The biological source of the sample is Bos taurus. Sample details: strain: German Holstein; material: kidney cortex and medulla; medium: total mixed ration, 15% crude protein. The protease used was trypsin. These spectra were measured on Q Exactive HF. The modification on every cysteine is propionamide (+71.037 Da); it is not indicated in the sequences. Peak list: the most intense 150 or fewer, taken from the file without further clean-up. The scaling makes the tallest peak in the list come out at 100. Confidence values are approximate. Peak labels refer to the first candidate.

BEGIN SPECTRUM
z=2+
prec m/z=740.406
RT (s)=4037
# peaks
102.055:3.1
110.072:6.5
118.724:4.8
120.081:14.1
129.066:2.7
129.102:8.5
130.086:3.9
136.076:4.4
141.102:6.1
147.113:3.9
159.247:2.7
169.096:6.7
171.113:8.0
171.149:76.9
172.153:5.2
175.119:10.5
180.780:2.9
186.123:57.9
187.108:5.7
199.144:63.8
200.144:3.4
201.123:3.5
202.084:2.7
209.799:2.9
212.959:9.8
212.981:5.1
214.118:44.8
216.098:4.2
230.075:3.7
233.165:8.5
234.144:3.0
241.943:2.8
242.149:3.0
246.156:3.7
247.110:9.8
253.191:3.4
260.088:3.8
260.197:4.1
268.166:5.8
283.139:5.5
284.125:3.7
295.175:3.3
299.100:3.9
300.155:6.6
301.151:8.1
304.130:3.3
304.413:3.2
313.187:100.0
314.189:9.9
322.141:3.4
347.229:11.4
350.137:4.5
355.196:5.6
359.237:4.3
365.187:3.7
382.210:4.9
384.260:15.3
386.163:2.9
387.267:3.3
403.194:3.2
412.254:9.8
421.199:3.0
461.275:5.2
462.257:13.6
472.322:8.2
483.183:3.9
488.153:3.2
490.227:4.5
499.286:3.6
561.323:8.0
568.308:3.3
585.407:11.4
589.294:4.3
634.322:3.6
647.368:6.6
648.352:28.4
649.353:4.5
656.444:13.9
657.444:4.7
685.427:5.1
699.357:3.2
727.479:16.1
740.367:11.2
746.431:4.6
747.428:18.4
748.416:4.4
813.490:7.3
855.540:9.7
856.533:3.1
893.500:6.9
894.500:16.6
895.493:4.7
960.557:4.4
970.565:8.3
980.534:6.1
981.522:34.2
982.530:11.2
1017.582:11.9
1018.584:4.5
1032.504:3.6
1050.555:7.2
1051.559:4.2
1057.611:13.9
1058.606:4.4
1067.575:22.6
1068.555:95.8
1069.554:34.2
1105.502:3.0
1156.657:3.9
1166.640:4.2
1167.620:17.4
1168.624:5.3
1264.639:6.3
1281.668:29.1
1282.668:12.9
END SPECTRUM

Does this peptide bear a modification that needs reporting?
Yes, deamidation on N11.

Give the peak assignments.
- 147.113: y1
- 260.197: y2
- 347.229: y3
- 462.257: y4
- 561.323: y5
- 648.352: y6
- 747.428: y7
- 894.500: y8
- 981.522: y9
- 1068.555: y10
- 1167.620: y11
- 1281.668: y12
- 199.144: b2
- 313.187: b3
- 412.254: b4
- 499.286: b5
- 129.102: y1-18
- 130.086: y1-17
- 1050.555: y10-18
- 1264.639: y12-17
- 295.175: b3-18
- 568.308: b6-18
- 171.149: a2
- 384.260: a4
- 169.096: VS-18 internal
- 186.123: VN-28 internal
- 187.108: VS internal
- 201.123: SL internal
- 214.118: VN internal
- 283.139: NVS-18 internal
- 301.151: NVS internal
- 304.130: SSF-18 internal
- 322.141: SSF internal
- 120.081: F immonium
- 172.153: a2 iso1
- 314.189: b3 iso1
- 649.353: y6 iso1
- 982.530: y9 iso1
- 1051.559: y10-18 iso1
- 1069.554: y10 iso1
- 1168.624: y11 iso1
- 1282.668: y12 iso1

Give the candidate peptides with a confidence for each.
VVNVSSFVSVN[Deamidated]SLK
Estimated confidence: firm
Alternatives: none found